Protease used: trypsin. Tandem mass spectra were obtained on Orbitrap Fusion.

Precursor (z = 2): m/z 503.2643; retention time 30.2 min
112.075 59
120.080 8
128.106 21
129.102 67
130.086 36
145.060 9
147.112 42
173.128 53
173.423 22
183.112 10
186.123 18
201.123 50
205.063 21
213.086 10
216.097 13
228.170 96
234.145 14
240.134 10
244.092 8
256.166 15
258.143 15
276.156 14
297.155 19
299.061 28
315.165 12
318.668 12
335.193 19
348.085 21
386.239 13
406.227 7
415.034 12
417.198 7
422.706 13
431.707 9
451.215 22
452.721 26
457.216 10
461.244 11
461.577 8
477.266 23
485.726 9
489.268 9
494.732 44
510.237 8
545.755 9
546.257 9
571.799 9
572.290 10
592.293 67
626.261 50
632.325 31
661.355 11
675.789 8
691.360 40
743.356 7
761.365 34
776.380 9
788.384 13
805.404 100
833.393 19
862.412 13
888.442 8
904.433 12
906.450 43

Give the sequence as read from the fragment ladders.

Charge 2+ and m/z 503.2643 put the neutral mass of the precursor at 1004.514 Da.

y series (read from the C-terminus; start 19.018, water plus a proton):
y1 147.112: +128.094 = K
y2 234.145: +87.033 = S
y3 335.193: +101.048 = T
y4 406.227: +71.034 = A
y5 477.266: +71.039 = A
y6 592.293: +115.027 = D
y7 691.360: +99.067 = V
y8 805.404: +114.044 = N
y9 906.450: +101.046 = T
Beyond the last y ion, up to the whole peptide (MH+): 99.07 = V

b series, read from the N-terminus, beginning at a proton (1.007):
b2 201.123: +200.116 = a gap that could be L/I + S, or T + V
b3 315.165: +114.042 = N

This spectrum was matched to VTNVDAATSK, which has a computed mass of 1004.514 Da.

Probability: 99%
What each peak is: 129.10 y1-H2O, 130.09 y1-NH3, 147.11 y1, 173.13 a2, 183.11 b2-H2O, 201.12 b2, 234.15 y2, 297.16 b3-H2O, 315.17 b3, 335.19 y3, 406.23 y4, 477.27 y5, 592.29 y6, 691.36 y7, 805.40 y8, 888.44 y9-H2O, 906.45 y9